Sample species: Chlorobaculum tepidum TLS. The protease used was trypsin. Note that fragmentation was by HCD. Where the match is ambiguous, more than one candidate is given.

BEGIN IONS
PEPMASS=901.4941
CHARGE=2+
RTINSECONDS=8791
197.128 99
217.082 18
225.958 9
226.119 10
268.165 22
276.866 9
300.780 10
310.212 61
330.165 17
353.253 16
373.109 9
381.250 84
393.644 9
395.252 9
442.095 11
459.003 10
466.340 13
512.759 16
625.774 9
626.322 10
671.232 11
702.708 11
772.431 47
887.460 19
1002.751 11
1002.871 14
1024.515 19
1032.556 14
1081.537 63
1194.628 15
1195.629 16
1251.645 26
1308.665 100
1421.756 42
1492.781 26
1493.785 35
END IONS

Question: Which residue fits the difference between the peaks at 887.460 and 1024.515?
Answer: They sit 137.055 apart, and that matches histidine (H) (residue mass 137.059).

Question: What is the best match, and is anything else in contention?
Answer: PVIAIGGIGHDNAAEVIR
Certainty: probable, 90%

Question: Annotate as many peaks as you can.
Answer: [(197.13, "b2+"), (310.21, "b3+"), (353.25, "a4+"), (381.25, "b4+"), (512.76, "y9++"), (626.32, "y12++"), (772.43, "y7+"), (887.46, "y8+"), (1024.52, "y9+"), (1081.54, "y10+"), (1194.63, "y11+"), (1195.63, "y11+ 13C"), (1251.65, "y12+"), (1308.67, "y13+"), (1421.76, "y14+"), (1492.78, "y15+"), (1493.79, "y15+ 13C")]

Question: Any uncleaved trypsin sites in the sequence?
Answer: No, none.

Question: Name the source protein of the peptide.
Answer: Thiamine-phosphate synthase (thiE, Q8KD79), residues 156 to 173.

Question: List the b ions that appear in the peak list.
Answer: b2, b3 and b4.